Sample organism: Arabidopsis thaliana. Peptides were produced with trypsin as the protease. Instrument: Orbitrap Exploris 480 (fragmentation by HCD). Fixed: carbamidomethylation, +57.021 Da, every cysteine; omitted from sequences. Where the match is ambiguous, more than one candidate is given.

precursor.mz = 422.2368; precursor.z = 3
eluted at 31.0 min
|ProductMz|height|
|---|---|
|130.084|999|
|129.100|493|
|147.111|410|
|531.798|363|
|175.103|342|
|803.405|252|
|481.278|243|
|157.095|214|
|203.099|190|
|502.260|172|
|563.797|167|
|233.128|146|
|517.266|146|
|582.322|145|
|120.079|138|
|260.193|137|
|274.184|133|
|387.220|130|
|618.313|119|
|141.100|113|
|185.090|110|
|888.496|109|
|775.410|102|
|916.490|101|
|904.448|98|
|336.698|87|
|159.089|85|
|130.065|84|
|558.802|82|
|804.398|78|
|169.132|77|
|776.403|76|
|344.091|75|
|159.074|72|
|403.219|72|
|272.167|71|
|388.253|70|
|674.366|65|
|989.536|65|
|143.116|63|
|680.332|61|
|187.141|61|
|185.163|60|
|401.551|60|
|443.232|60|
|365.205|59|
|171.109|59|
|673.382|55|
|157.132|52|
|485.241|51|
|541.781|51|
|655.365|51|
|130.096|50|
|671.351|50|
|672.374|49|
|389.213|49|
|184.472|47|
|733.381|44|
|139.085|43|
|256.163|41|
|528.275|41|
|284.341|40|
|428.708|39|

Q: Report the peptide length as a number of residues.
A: Its length is 12 residues.

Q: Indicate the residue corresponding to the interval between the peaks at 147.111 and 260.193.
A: Here the gap is 113.082, a match for leucine or isoleucine (L/I) with its residue mass of 113.084.

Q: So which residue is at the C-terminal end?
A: Lysine, symbol K.

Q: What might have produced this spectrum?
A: TTTGNRVFGALK
Assignment confidence: 99%

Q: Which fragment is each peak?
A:
120.08 immonium F
129.10 y1-H2O
130.08 y1-NH3
147.11 y1
175.10 a2
185.09 b2-H2O
203.10 b2
260.19 y2
388.25 y4
389.21 int(FGAL)
481.28 y9(2+)
531.80 y10(2+)
582.32 y11(2+)